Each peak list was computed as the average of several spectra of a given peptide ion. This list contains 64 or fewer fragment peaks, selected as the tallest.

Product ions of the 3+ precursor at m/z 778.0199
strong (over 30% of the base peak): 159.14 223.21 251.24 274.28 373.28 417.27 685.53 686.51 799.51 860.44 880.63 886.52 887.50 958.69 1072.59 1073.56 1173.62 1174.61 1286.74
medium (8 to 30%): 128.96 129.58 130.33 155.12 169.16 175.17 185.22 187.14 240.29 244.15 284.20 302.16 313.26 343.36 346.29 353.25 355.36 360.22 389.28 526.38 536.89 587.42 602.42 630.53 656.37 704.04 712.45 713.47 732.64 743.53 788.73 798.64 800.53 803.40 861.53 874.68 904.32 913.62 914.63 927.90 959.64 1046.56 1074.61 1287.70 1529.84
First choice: GPM[Oxidation]DPAAFGWLTWSSGEHDVR
Confidence: confident, 99%
Alternative assignments: n/a
Mods: oxidation on M3
Monoisotopic mass: 2331.0379 Da
Intensity explained: 61%
Cleavages seen: 17 of 20
Residues the ladder does not order: G1-P2, P5-A6, G16-E17
Peak assignments:
886.52	y(8)
274.28	y(2)
1173.62	y(10)
159.14	Imm-W
1072.59	y(9)
799.51	y(7)
417.27	b(4)
1174.61	y(10) iso1
1286.74	y(11)
958.69	y(17)^2
887.50	y(8) iso1
860.44	b(9)
1073.56	y(9) iso1
712.45	y(6)
526.38	y(4)
904.32	b(17)^2
803.40	b(8)
175.17	y(1)
800.53	y(7) iso1
1529.84	y(13)
1046.56	b(10)
656.37	b(7)
536.89	y(9)^2
587.42	y(10)^2
1287.70	y(11) iso1
389.28	y(3)
284.20	b(3)-18
713.47	y(6) iso1
874.68	y(15)^2
302.16	b(3)
155.12	b(2)
861.53	b(9) iso1

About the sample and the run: organism=Zea mays. Method used for fragmentation: HCD. Low-resolution MS/MS; allow 0.5 m/z on fragment masses.